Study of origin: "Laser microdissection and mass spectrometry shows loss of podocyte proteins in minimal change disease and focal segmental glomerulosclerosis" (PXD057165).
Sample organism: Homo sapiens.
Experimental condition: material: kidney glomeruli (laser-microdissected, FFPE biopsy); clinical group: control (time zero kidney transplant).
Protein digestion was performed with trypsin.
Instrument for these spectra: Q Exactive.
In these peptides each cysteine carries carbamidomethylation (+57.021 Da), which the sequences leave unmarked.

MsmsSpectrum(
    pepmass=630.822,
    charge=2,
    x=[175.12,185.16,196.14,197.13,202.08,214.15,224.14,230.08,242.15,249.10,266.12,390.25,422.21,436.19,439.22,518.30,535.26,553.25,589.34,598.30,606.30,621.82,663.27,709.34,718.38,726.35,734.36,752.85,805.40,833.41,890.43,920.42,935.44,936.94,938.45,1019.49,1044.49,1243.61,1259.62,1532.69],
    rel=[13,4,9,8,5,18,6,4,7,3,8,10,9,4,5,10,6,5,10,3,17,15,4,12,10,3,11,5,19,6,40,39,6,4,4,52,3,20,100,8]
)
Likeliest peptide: QIVDAQAVCTR (0.99)
Mods: only the fixed ones; Calculated mass: 1259.6292 Da; Bonds covered: 8 of 10; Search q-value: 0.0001; Species: Homo sapiens; Stretches of unproven order: Q1-I2, C9-T10
Peak labels:
* 175.12 = y1
* 214.15 = a2
* 224.14 = b2-H2O
* 242.15 = b2
* 436.19 = y3
* 439.22 = b4-NH3
* 535.26 = y4
* 606.30 = y5
* 621.82 = prec-H2O²⁺
* 734.36 = y6
* 805.40 = y7
* 920.42 = y8
* 1019.49 = y9